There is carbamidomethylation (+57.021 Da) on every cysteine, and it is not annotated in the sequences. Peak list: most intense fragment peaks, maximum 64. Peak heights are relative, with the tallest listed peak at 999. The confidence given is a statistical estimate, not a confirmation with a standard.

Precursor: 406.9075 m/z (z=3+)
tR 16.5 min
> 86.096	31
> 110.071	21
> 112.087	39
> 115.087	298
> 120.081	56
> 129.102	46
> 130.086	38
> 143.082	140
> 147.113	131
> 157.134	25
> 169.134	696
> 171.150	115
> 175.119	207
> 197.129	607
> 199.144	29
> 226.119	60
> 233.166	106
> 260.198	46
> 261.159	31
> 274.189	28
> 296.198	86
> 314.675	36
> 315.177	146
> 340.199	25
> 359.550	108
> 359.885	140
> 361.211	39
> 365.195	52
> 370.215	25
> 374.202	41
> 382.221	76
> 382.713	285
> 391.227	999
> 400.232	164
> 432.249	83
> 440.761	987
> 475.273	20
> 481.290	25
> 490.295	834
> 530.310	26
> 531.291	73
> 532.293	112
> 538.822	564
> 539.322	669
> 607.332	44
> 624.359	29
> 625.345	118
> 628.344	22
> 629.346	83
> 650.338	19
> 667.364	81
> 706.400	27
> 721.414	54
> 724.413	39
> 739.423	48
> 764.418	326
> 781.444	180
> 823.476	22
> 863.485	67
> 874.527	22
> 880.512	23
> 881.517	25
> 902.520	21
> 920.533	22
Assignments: imm(R-NH3) = 112.087, a2 = 115.087, b2 = 143.082, int. PV-CO = 169.134, int. VV-CO = 171.150, y1 = 175.119, int. PV = 197.129, int. VV = 199.144, int. PQ = 226.119, int. PVV = 296.198, y9(3+) = 359.550, y9(3+) 13C = 359.885, y3-H2O = 382.221, y6-NH3(2+) = 382.713, y6(2+) = 391.227, y3 = 400.232, y7-NH3(2+) = 432.249, y7(2+) = 440.761, int. VPQR = 481.290, y8(2+) = 490.295, y9-NH3(2+) = 530.310, y9(2+) = 538.822, y9(2+) 13C = 539.322, int. PQRPQ = 607.332, y5-NH3 = 667.364, y6-NH3 = 764.418, y6 = 781.444, y7-NH3 = 863.485, y7 = 880.512, y7 13C = 881.517
Candidate sequences:
1. AAPVVPQRPQR (99%)
Chemical formula: C53H91N19O14; Calculated monoisotopic mass: 1217.6993 Da; Matched intensity: 83%; Bond coverage: 6 of 10; From protein: Dihydrolipoamide acetyltransferase component of pyruvate dehydrogenase complex (TGME49_319920, A0A125YJJ9); Residues: 417-427; Protein's organism: Toxoplasma gondii; Residues the ladder does not order: P6-R8, P9-Q10

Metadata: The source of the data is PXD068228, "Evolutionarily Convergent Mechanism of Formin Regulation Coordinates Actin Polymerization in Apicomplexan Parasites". Species sampled: Toxoplasma gondii ME49. Conditions of this sample: strain: ME49; extract: in-gel tryptic digest. Enzymatic digestion was performed using trypsin. Run on Orbitrap Eclipse.